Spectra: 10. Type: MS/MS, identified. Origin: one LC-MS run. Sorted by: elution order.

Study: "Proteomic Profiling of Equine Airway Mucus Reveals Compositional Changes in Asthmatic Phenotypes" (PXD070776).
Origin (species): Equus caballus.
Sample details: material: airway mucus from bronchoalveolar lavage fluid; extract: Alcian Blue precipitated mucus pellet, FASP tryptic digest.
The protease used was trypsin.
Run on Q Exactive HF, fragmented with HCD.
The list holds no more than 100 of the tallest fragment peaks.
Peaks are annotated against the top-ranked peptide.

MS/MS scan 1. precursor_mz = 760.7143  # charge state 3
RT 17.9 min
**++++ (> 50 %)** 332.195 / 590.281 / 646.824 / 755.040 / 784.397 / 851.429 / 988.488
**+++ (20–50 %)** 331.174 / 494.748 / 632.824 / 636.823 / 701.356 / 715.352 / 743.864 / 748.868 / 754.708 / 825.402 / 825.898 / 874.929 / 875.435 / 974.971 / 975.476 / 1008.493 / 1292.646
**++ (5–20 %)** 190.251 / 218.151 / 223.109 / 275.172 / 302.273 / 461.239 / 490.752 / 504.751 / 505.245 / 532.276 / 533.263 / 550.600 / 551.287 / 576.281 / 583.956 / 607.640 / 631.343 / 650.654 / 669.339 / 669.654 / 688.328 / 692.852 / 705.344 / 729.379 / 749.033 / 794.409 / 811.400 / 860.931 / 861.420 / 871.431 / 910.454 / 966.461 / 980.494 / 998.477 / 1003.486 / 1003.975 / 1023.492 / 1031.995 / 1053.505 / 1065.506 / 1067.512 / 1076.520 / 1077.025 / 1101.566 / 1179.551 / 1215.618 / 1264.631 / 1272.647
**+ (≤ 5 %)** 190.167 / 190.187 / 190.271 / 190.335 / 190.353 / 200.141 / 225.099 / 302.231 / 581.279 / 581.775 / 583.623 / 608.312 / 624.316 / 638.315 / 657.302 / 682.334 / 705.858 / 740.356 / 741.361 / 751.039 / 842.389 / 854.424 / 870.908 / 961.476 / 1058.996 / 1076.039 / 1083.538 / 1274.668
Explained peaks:
- 218.151: y2
- 275.172: y3
- 332.195: y4
- 461.239: y5
- 532.276: y6
- 631.343: y7
- 794.409: y8
- 851.429: y9
- 988.488: y10
- 494.748: y10++
- 1101.566: y11
- 551.287: y11++
- 1215.618: y12
- 608.312: y12++
- 1272.647: y13
- 636.823: y13++
- 748.868: y15++
- 975.476: y19++
- 650.654: y19+++
- 331.174: b3
- 784.397: b7
- 871.431: b8
- 1008.493: b9
- 504.751: b9++
- 1065.506: b10
- 533.263: b10++
- 1179.551: b11
- 590.281: b11++
- 1292.646: b12
- 646.824: b12++
- 715.352: b13++
- 743.864: b14++
- 825.402: b15++
- 874.929: b16++
- 910.454: b17++
- 974.971: b18++
- 1003.486: b19++
- 1031.995: b20++
- 1067.512: b21++
- 200.141: y2-H2O
- 740.356: y15-NH3++
- 581.279: b11-H2O++
- 581.775: b11-NH3++
- 638.315: b12-NH3++
- 966.461: b18-NH3++
- 1058.996: b21-NH3++
- 980.494: a9
- 754.708: p-H2O+++
- 755.040: p-NH3+++
- 225.099: int(SH)
- 825.898: b15++ iso1
- 875.435: b16++ iso1
Best candidate: SSRPIQDSHGNLHGYVAEGGAK (prob. 99%)
Chemical formula: C96H150N32O33 | Precursor error: +7.3 ppm | Bond coverage: 16 of 21 | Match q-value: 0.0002 | Stretches of unproven order: S1-R3, P4-D7

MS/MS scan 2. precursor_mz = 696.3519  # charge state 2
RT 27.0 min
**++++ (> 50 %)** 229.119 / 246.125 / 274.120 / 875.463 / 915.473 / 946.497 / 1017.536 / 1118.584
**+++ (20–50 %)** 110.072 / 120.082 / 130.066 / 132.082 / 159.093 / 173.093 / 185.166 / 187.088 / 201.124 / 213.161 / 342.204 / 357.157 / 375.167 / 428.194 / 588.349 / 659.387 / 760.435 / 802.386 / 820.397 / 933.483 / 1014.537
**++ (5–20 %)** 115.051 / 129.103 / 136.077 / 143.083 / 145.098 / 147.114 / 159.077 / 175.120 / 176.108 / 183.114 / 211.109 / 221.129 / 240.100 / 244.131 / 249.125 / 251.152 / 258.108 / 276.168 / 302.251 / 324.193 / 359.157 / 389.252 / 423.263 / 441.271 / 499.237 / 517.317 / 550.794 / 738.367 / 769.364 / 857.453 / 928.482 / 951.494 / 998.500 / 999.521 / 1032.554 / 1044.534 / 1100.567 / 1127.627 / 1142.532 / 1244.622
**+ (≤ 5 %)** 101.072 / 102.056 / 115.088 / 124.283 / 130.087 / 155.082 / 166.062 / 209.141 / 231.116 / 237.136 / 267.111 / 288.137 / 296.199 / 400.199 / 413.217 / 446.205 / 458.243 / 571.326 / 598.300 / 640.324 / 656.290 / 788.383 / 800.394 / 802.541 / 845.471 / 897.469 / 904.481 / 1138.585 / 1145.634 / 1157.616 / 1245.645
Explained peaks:
- 175.120: y1
- 276.168: y2
- 389.252: y3
- 517.317: y4
- 588.349: y5
- 659.387: y6
- 760.435: y7
- 875.463: y8
- 946.497: y9
- 1017.536: y10
- 1118.584: y11
- 274.120: b2
- 375.167: b3
- 446.205: b4
- 571.326: y5-NH3
- 857.453: y8-H2O
- 928.482: y9-H2O
- 999.521: y10-H2O
- 1100.567: y11-H2O
- 550.794: y11-H2O++
- 357.157: b3-H2O
- 428.194: b4-H2O
- 499.237: b5-H2O
- 246.125: a2
- 115.088: int(AA-CO)
- 143.083: int(AA)
- 145.098: int(TA-CO)
- 155.082: int(TA-H2O)
- 173.093: int(TA)
- 244.131: int(TAA)
- 258.108: int(AAD)
- 288.137: int(WT)
- 359.157: int(TAAD)
- 101.072: Imm-Q
- 159.093: Imm-W
Best candidate: SWTAADTAAQITR (prob. 99%)
Chemical formula: C59H94N18O21 | Precursor error: +3.7 ppm | Bond coverage: 11 of 12 | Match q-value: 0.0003 | Stretches of unproven order: S1-W2

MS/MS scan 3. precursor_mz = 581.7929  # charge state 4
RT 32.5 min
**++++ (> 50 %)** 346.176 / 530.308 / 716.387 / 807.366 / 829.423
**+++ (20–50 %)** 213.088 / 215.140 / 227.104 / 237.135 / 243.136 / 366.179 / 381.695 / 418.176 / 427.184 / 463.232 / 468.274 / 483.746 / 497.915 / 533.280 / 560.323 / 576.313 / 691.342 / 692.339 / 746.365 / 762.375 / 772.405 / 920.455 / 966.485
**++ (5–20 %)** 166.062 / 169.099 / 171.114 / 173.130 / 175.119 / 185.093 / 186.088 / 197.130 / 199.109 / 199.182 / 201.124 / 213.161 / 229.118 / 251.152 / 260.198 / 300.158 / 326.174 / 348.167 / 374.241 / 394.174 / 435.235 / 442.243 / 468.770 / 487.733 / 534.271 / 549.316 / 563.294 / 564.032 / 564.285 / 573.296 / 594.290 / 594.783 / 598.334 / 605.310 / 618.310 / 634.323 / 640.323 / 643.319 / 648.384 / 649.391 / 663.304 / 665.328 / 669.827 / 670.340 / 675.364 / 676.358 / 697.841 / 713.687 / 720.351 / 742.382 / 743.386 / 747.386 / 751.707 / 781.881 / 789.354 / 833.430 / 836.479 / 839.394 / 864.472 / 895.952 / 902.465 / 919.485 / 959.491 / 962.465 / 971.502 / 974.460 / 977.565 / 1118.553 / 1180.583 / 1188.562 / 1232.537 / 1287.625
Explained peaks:
- 260.198: y2
- 374.241: y3
- 560.323: y4
- 772.405: y6
- 829.423: y7
- 966.485: y8
- 483.746: y8++
- 533.280: y9++
- 1180.583: y10
- 640.323: y11++
- 697.841: y12++
- 746.365: y13++
- 497.915: y13+++
- 781.881: y14++
- 839.394: y15++
- 895.952: y16++
- 643.319: y17+++
- 751.707: y20+++
- 564.032: y20++++
- 169.099: b2
- 534.271: b5
- 762.375: b7
- 381.695: b7++
- 1118.553: y20-NH3++
- 300.158: int(LDA)
- 326.174: int(PEV)
- 348.167: int(EVH-H2O)
- 366.179: int(EVH)
- 427.184: int(PDVD)
- 463.232: int(PEVH)
- 576.313: int(PEVHL)
- 691.342: int(PEVHLD)
- 564.285: y20++++ iso1
Best candidate: APEVHLDAPDVDVHGPDWNLK (prob. 99%)
Chemical formula: C104H154N28O33 | Precursor error: +8.2 ppm | Bond coverage: 17 of 20 | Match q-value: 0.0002 | Stretches of unproven order: E3-V4, P16-D17, L20-K21

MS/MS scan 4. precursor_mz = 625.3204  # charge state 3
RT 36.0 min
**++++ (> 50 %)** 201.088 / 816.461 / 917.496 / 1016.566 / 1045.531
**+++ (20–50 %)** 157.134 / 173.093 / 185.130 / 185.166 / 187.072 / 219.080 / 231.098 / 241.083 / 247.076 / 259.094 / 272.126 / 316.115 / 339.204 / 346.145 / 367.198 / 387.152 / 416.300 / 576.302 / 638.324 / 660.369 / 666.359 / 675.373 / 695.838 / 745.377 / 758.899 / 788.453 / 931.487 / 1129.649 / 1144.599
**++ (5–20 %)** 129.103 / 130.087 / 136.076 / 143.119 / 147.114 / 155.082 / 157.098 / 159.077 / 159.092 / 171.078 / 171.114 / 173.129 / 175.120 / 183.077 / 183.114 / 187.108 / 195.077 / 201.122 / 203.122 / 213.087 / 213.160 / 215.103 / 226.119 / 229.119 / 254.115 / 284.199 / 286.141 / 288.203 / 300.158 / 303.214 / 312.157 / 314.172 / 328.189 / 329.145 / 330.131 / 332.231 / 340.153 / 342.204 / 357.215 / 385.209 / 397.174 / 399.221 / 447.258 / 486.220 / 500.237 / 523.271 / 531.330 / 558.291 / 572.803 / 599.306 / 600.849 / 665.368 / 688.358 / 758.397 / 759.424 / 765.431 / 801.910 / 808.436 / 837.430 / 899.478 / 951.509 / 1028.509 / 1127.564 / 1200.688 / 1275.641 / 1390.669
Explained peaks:
- 147.114: y1
- 303.214: y2
- 416.300: y3
- 531.330: y4
- 660.369: y5
- 816.461: y7
- 931.487: y8
- 1045.531: y9
- 523.271: y9++
- 1144.599: y10
- 572.803: y10++
- 1275.641: y11
- 638.324: y11++
- 1390.669: y12
- 695.838: y12++
- 745.377: y13++
- 801.910: y14++
- 837.430: y15++
- 201.088: b2
- 272.126: b3
- 385.209: b4
- 599.306: b6
- 129.103: y1-H2O
- 130.087: y1-NH3
- 1028.509: y9-NH3
- 1127.564: y10-NH3
- 183.077: b2-H2O
- 254.115: b3-H2O
- 367.198: b4-H2O
- 173.093: a2
- 357.215: a4
- 284.199: int(ALV)
- 286.141: int(GVE)
- 328.189: int(LVD)
- 329.145: int(VND)
- 346.145: int(VDM)
Best candidate: EAALVDMVNDGVEDLRK (prob. 99%)
Chemical formula: C78H132N22O29S | Precursor error: +7.6 ppm | Bond coverage: 14 of 16 | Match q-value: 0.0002 | Stretches of unproven order: E1-A2, G11-V12

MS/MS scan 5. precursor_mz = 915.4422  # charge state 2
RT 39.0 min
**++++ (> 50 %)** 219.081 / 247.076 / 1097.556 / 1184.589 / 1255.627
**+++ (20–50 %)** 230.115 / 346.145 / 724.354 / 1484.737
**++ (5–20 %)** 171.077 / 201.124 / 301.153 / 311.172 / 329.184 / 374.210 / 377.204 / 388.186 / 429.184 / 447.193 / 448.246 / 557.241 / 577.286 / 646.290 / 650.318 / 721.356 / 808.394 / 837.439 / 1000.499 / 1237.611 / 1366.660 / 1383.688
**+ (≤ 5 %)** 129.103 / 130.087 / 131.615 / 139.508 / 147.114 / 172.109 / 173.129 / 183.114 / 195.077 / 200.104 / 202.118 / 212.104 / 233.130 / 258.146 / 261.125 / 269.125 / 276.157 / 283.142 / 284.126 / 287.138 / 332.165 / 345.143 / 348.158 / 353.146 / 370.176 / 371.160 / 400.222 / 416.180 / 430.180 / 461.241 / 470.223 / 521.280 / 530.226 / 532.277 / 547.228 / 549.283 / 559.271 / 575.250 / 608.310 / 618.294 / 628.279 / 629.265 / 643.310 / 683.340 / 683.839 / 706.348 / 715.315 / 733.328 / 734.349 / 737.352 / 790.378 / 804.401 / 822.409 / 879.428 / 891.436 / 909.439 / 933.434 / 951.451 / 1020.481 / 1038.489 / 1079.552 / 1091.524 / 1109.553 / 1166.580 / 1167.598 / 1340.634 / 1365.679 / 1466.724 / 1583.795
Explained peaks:
- 147.114: y1
- 276.157: y2
- 377.204: y3
- 448.246: y4
- 577.286: y5
- 724.354: y6
- 837.439: y7
- 1000.499: y8
- 1097.556: y9
- 549.283: y9++
- 1184.589: y10
- 1255.627: y11
- 1383.688: y12
- 1484.737: y13
- 1583.795: y14
- 247.076: b2
- 346.145: b3
- 447.193: b4
- 575.250: b5
- 646.290: b6
- 733.328: b7
- 129.103: y1-H2O
- 130.087: y1-NH3
- 258.146: y2-H2O
- 559.271: y5-H2O
- 706.348: y6-H2O
- 1079.552: y9-H2O
- 1166.580: y10-H2O
- 1237.611: y11-H2O
- 1365.679: y12-H2O
- 1366.660: y12-NH3
- 683.340: y12-H2O++
- 683.839: y12-NH3++
- 1466.724: y13-H2O
- 429.184: b4-H2O
- 557.241: b5-H2O
- 628.279: b6-H2O
- 629.265: b6-NH3
- 715.315: b7-H2O
- 219.081: a2
- 618.294: a6
- 172.109: int(QA-CO)
- 173.129: int(VT-CO)
- 183.114: int(VT-H2O)
- 200.104: int(QA)
- 201.124: int(VT)
- 202.118: int(TQ-CO)
- 212.104: int(TQ-H2O)
- 230.115: int(TQ)
- 233.130: int(PY-CO)
- 261.125: int(PY)
- 269.125: int(QAS-H2O)
- 283.142: int(TQA-H2O)
- 287.138: int(QAS)
- 301.153: int(TQA)
- 311.172: int(VTQ-H2O)
- 329.184: int(VTQ)
- 332.165: int(MVT)
- 348.158: int(SPY)
- 374.210: int(PYL)
- 388.186: int(TQAS)
- 400.222: int(VTQA)
- 461.241: int(SPYL)
- 521.280: int(PYLF)
- 650.318: int(PYLFE)
- 721.356: int(PYLFEA)
Best candidate: DMVTQASPYLFEATEK (prob. 99%)
Chemical formula: C81H124N18O28S | Precursor error: +7.9 ppm | Bond coverage: 14 of 15 | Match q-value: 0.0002 | Stretches of unproven order: D1-M2

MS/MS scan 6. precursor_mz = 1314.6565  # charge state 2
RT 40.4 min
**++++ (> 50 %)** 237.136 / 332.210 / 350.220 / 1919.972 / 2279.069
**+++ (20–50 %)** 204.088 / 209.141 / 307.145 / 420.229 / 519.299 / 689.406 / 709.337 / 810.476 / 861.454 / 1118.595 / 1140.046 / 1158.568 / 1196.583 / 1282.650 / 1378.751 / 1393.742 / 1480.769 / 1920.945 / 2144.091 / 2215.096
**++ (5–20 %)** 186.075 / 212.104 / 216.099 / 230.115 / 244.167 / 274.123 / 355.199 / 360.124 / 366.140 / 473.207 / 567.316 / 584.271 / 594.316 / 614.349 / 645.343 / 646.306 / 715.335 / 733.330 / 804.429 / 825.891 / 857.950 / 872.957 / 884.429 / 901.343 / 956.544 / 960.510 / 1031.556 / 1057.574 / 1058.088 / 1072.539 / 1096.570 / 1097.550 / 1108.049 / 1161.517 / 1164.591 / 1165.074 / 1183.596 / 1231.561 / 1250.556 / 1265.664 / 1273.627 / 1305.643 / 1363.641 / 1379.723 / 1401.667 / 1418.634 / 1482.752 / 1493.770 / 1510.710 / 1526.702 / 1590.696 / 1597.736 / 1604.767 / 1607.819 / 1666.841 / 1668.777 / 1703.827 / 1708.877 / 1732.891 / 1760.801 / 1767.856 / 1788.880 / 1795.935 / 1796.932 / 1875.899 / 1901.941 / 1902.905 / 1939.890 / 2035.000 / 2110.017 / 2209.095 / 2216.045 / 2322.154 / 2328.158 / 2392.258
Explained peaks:
- 307.145: y2
- 420.229: y3
- 519.299: y4
- 689.406: y6
- 804.429: y7
- 861.454: y8
- 960.510: y9
- 1031.556: y10
- 1118.595: y11
- 1265.664: y12
- 1378.751: y13
- 1493.770: y14
- 1607.819: y15
- 1708.877: y16
- 1919.972: y18
- 2035.000: y19
- 2279.069: y21
- 1140.046: y21++
- 1196.583: y22++
- 237.136: b2
- 350.220: b3
- 594.316: b5
- 709.337: b6
- 1250.556: b11
- 1363.641: b12
- 1510.710: b13
- 1597.736: b14
- 1668.777: b15
- 1767.856: b16
- 884.429: b16++
- 1939.890: b18
- 2110.017: b20
- 2209.095: b21
- 2322.154: b22
- 1901.941: y18-H2O
- 2215.096: y21-CH4SO
- 1108.049: y21-CH4SO++
- 2328.158: y22-CH4SO
- 1164.591: y22-CH4SO++
- 332.210: b3-H2O
- 645.343: b6-CH4SO
- 825.891: b15-H2O++
- 1875.899: b18-CH4SO
- 209.141: a2
- 1282.650: p-CH4SO++
- 1305.643: p-H2O++
- 212.104: int(PN)
- 216.099: int(NT)
- 274.123: int(LC(+57.02))
- 360.124: int(PM(+15.99)D)
- 473.207: int(IPM(+15.99)D)
Best candidate: HVIPM(+15.99)DPNTNDLFSAVGDGIVLC(+57.02)K (prob. 99%)
Chemical formula: C114H182N30O37S2 | Precursor error: +9.9 ppm | Bond coverage: 18 of 23 | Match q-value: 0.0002 | Stretches of unproven order: H1-V2, P4-M5, P7-N8, G19-I20, C23-K24

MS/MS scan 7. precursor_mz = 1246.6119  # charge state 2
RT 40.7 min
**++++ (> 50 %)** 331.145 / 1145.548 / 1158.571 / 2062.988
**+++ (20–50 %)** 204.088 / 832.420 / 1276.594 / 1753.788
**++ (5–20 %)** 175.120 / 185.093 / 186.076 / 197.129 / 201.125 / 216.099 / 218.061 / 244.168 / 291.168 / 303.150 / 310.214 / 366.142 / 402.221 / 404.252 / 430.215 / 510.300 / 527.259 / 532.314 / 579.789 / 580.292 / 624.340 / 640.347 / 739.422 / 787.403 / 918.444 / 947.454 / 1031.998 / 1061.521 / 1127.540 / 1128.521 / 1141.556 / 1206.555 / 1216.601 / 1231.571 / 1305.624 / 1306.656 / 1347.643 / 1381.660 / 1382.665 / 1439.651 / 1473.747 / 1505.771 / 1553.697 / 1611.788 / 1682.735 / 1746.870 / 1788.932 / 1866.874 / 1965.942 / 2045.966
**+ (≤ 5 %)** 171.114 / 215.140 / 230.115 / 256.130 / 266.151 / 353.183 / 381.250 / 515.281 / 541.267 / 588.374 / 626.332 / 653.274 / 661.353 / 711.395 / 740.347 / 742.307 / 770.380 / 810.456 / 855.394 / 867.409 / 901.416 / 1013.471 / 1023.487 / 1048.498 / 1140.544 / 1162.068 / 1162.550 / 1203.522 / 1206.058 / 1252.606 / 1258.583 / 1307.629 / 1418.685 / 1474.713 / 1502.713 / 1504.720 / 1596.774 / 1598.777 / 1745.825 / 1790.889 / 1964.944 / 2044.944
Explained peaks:
- 291.168: y3
- 404.252: y4
- 532.314: y5
- 661.353: y6
- 832.420: y8
- 947.454: y9
- 1048.498: y10
- 1145.548: y11
- 1276.594: y12
- 1439.651: y13
- 1553.697: y14
- 1682.735: y15
- 1753.788: y16
- 1866.874: y17
- 1965.942: y18
- 2062.988: y19
- 1031.998: y19++
- 218.061: b2
- 331.145: b3
- 430.215: b4
- 527.259: b5
- 626.332: b6
- 739.422: b7
- 810.456: b8
- 1216.601: b11
- 1347.643: b12
- 515.281: y5-NH3
- 1127.540: y11-H2O
- 1128.521: y11-NH3
- 1258.583: y12-H2O
- 2044.944: y19-H2O
- 2045.966: y19-NH3
- 1023.487: y19-NH3++
- 303.150: a3
- 402.221: a4
- 171.114: int(GL)
- 197.129: int(VP)
- 310.214: int(LVP)
- 381.250: int(PVLA)
- 624.340: int(PVLAEN)
Best candidate: C(+57.02)GLVPVLAENYMPTDGNEQLGSK (prob. 90%)
Chemical formula: C106H170N28O37S2 | Precursor error: +14.8 ppm | Bond coverage: 18 of 22 | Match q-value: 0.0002 | Stretches of unproven order: C1-G2, G16-N17, G21-K23

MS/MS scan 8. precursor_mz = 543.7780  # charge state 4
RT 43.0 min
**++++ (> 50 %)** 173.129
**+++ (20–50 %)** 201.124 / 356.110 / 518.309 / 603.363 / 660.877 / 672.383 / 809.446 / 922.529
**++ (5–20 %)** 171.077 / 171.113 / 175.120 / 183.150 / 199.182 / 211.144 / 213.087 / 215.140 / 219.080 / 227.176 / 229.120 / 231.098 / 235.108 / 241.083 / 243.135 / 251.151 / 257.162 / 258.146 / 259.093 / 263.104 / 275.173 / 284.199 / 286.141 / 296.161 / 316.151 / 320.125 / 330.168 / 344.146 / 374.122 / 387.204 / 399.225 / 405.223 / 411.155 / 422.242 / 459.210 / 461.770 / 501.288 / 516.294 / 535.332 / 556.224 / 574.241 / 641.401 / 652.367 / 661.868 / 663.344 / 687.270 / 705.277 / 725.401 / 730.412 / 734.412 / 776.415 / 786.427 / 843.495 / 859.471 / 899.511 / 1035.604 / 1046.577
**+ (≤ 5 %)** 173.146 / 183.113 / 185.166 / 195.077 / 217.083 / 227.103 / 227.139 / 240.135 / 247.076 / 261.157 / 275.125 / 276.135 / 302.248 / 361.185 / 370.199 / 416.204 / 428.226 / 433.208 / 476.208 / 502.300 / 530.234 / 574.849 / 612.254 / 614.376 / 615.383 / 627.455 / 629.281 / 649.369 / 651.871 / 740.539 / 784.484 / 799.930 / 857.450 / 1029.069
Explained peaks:
- 275.173: y2
- 422.242: y3
- 535.332: y4
- 672.383: y5
- 809.446: y6
- 405.223: y6++
- 922.529: y7
- 461.770: y7++
- 1035.604: y8
- 518.309: y8++
- 574.849: y9++
- 603.363: y10++
- 660.877: y11++
- 734.412: y12++
- 799.930: y13++
- 857.450: y14++
- 201.124: b2
- 330.168: b3
- 459.210: b4
- 574.241: b5
- 705.277: b6
- 257.162: y2-H2O
- 258.146: y2-NH3
- 651.871: y11-H2O++
- 652.367: y11-NH3++
- 725.401: y12-H2O++
- 183.113: b2-H2O
- 556.224: b5-H2O
- 687.270: b6-H2O
- 173.129: a2
- 171.113: int(GL)
- 199.182: int(LI-CO)
- 215.140: int(LE-CO)
- 219.080: int(DM-CO)
- 227.176: int(LI)
- 231.098: int(EE-CO)
- 235.108: int(FD-CO)
- 241.083: int(EE-H2O)
- 243.135: int(LE)
- 247.076: int(DM)
- 251.151: int(LH)
- 259.093: int(EE)
- 263.104: int(FD)
- 275.125: int(HH)
- 276.135: int(FQ)
- 284.199: int(GLI)
- 286.141: int(DGL)
- 320.125: int(FDG)
- 356.110: int(EED-H2O)
- 374.122: int(EED)
- 399.225: int(DGLI)
- 433.208: int(FDGL)
Best candidate: SLEEDMFDGLILHHLFQK (prob. 99%)
Chemical formula: C99H150N24O29S | Precursor error: +5.0 ppm | Bond coverage: 15 of 17 | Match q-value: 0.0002 | Stretches of unproven order: S1-L2, Q17-K18

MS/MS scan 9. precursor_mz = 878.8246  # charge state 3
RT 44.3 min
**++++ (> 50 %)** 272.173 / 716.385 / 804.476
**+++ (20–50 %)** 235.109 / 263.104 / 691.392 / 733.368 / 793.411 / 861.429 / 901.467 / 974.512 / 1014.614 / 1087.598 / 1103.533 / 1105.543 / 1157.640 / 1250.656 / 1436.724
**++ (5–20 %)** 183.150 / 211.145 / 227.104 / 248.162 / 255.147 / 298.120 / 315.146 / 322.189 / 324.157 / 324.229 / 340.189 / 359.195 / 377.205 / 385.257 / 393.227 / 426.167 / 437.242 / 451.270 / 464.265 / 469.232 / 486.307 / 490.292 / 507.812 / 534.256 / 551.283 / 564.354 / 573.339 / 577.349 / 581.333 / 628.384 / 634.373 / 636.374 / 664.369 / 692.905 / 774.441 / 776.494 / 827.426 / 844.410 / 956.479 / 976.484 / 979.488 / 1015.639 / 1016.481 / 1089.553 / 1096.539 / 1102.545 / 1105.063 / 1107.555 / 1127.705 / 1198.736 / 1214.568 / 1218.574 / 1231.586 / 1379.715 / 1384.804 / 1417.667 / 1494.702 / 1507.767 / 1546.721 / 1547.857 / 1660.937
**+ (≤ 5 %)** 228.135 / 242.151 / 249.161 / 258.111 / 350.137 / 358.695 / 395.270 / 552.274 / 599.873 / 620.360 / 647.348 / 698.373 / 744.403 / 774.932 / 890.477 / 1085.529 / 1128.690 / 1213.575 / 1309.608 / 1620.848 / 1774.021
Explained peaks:
- 272.173: y2
- 385.257: y3
- 486.307: y4
- 573.339: y5
- 733.368: y6
- 861.429: y7
- 974.512: y8
- 1087.598: y9
- 1250.656: y10
- 1379.715: y11
- 1436.724: y12
- 1507.767: y13
- 1620.848: y14
- 322.189: b3
- 393.227: b4
- 464.265: b5
- 577.349: b6
- 634.373: b7
- 691.392: b8
- 804.476: b9
- 451.270: b10++
- 1014.614: b11
- 507.812: b11++
- 1127.705: b12
- 564.354: b12++
- 1198.736: b13
- 599.873: b13++
- 628.384: b14++
- 1384.804: b15
- 692.905: b15++
- 1547.857: b16
- 774.441: b16++
- 1660.937: b17
- 1774.021: b18
- 255.147: y2-NH3
- 844.410: y7-NH3
- 183.150: int(IP-CO)
- 211.145: int(IP)
- 228.135: int(IGG)
- 242.151: int(LQ)
- 258.111: int(AGE)
- 324.229: int(IPL)
- 350.137: int(GEY)
- 395.270: int(PLLA)
- 581.333: int(PLLAGE)
Best candidate: ALHAAIGGIPLLAGEYLLQC(+57.02)STIPR (prob. 99%)
Chemical formula: C119H196N32O33S | Precursor error: +5.9 ppm | Bond coverage: 21 of 24 | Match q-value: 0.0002 | Stretches of unproven order: A1-H3, P24-R25
Likely interfering peptide: DFYPPEINIEWQSNGQPELETK, charge 3, m/z 878.76; its peaks: y2 248.162, b2 263.104, y3 377.205, b3 426.167, y4 490.292, y6 716.385, y8 901.467, y10 1102.545, b10 1218.574

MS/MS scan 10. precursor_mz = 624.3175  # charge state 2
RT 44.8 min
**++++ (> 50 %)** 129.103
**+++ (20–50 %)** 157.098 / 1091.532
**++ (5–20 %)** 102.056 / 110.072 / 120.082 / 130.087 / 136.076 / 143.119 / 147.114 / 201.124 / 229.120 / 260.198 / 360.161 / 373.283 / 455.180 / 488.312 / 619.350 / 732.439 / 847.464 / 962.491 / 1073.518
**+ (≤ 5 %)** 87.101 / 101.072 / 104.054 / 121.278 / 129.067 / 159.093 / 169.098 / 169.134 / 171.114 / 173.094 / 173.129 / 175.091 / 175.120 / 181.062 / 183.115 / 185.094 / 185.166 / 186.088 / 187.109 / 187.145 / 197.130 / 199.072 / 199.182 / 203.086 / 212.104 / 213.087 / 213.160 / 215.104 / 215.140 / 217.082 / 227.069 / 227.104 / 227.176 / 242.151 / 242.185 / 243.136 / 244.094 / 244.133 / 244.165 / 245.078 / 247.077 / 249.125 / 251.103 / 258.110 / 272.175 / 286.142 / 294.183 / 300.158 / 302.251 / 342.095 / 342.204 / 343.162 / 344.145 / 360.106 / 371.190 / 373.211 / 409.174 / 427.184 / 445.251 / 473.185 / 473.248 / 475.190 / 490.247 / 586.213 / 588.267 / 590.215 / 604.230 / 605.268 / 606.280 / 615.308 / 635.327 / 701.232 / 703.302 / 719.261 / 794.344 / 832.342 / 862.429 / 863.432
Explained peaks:
- 147.114: y1
- 260.198: y2
- 373.283: y3
- 488.312: y4
- 619.350: y5
- 732.439: y6
- 847.464: y7
- 962.491: y8
- 1091.532: y9
- 157.098: b2
- 286.142: b3
- 130.087: y1-NH3
- 242.185: y2-H2O
- 1073.518: y9-H2O
- 129.103: a2
- 615.308: p-H2O++
- 199.182: int(LL-CO)
- 201.124: int(VE-CO)
- 217.082: int(ED-CO)
- 227.069: int(ED-H2O)
- 227.176: int(LL)
- 229.120: int(VE)
- 245.078: int(ED)
- 247.077: int(MD)
- 342.095: int(EDD-H2O)
- 342.204: int(DLL)
- 344.145: int(VED)
- 360.106: int(EDD)
- 360.161: int(DLM)
- 473.248: int(LMDL)
- 475.190: int(DDLM)
- 102.056: Imm-E
- 104.054: Imm-M
Best candidate: GVEDDLMDLLK (prob. 99%)
Chemical formula: C53H90N12O20S | Precursor error: +7.2 ppm | Bond coverage: 9 of 10 | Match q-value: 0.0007 | Stretches of unproven order: G1-V2